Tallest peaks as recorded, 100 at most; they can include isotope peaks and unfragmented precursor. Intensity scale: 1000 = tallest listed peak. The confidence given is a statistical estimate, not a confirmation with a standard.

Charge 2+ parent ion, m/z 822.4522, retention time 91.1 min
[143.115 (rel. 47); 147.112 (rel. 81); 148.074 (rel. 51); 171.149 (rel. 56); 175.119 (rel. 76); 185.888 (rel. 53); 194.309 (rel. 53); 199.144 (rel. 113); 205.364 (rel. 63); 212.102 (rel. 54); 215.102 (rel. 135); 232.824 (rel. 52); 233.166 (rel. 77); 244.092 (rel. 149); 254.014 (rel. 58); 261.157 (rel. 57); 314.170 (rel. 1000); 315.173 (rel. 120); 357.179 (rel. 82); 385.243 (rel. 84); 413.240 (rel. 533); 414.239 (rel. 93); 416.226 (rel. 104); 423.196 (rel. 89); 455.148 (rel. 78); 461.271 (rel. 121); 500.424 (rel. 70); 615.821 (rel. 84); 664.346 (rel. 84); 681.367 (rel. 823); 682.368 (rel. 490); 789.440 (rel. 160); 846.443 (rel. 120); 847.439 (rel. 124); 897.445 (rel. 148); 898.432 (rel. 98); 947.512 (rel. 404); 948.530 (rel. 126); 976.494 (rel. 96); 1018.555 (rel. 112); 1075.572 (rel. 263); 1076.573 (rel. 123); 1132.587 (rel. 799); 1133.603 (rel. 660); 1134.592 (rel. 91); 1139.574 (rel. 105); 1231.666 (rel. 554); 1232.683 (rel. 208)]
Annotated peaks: 314.170 b3 | 1132.587 y14 | 1231.666 y15 | 413.240 b4 | 947.512 y11 | 1075.572 y13 | 789.440 y9 | 215.102 b2 | 1076.573 y13 iso1 | 461.271 y5 | 315.173 b3 iso1 | 199.144 int(VV) | 1018.555 y12 | 414.239 b4 iso1 | 385.243 a4 | 147.112 y1 | 171.149 int(VV-CO)
Candidates, best first:
#1 VDVVVGGAGTGGTLSGVAK (confidence 0.99)
PTMs: none; Chemical formula: C70H122N20O25; Monoisotopic mass: 1642.8890 Da; Mass error: +0.5 ppm; Share of listed intensity explained: 52%; Bonds covered: 10 of 18; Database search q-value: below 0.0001; Protein match: Cystathionine beta-synthase (Bd3796, Q6MGX3); Neutral mass: 1642.890 Da; Order taken from the database: V1-D2, G9-T10, G11-L14, S15-A18

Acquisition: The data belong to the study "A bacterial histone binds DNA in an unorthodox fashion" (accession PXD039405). Recorded for this sample: organism: Bdellovibrio bacteriovorus; material: cells; extract: whole cell extract; method: Q Exactive, HCD, 120 min gradient. Enzyme used for proteolysis: trypsin. Precursor fragmentation: HCD.